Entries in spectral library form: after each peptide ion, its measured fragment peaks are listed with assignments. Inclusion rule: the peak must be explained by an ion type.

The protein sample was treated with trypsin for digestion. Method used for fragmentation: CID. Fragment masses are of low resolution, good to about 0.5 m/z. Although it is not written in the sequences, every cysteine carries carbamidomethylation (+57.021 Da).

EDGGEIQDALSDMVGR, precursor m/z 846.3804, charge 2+
mz:470.1 int:42 [b5-H2O]
mz:577.1 int:49 [y5]
mz:664.2 int:100 [y6]
mz:665.1 int:27 [y6 M+1]
mz:729.3 int:48 [b7]
mz:777.4 int:64 [y7]
mz:778.3 int:26 [y7 M+1]
mz:782.1 int:33 [y15 2+]
mz:836.9 int:94 [precursor-H2O 2+]
mz:915.2 int:36 [b9]
mz:963.4 int:95 [y9]
mz:964.3 int:23 [y9 M+1]
mz:1011.3 int:36 [b10-NH3]
mz:1091.5 int:95 [y10]
mz:1092.6 int:38 [y10 M+1]
mz:1115.6 int:28 [b11]
mz:1204.4 int:48 [y11]
mz:1205.5 int:33 [y11 M+1]
mz:1460.5 int:41 [b14]
Match confidence: 99%

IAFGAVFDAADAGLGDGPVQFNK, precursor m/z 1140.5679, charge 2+
mz:789.3 int:31 [y7]
mz:821.3 int:15 [b8]
mz:961.5 int:100 [y9]
mz:963.4 int:24 [b10]
mz:1074.6 int:19 [y10]
mz:1078.5 int:39 [b11]
mz:1202.6 int:16 [y12]
mz:1206.5 int:40 [b13]
mz:1301.6 int:18 [b14-H2O]
mz:1317.6 int:72 [y13]
mz:1319.6 int:53 [b14]
mz:1388.6 int:37 [y14]
mz:1389.5 int:21 [y14 M+1]
mz:1459.8 int:19 [y15]
mz:1574.6 int:23 [y16]
mz:1575.7 int:20 [y16 M+1]
mz:1721.8 int:46 [y17]
mz:1722.9 int:19 [y17 M+1]
mz:1872.9 int:30 [b20]
Match confidence: 99%

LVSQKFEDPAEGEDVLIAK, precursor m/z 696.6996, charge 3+
mz:558.3 int:25 [b10 2+]
mz:571.4 int:32 [y11 2+]
mz:622.8 int:28 [b11 2+]
mz:628.9 int:10 [y12 2+]
mz:651.4 int:20 [b12 2+]
mz:690.6 int:9 [precursor-H2O 3+]
mz:787.4 int:9 [y7]
mz:832.5 int:10 [b7]
mz:844.4 int:38 [y8]
mz:845.4 int:19 [y8 M+1]
mz:929.4 int:11 [b8-H2O or y17-H2O 2+]
mz:936.1 int:23 [b17 2+]
mz:938.7 int:100 [y17 2+]
mz:947.5 int:30 [b8]
mz:948.4 int:9 [b8 M+1]
mz:973.5 int:17 [y9]
mz:974.4 int:13 [y9 M+1]
Match confidence: 99%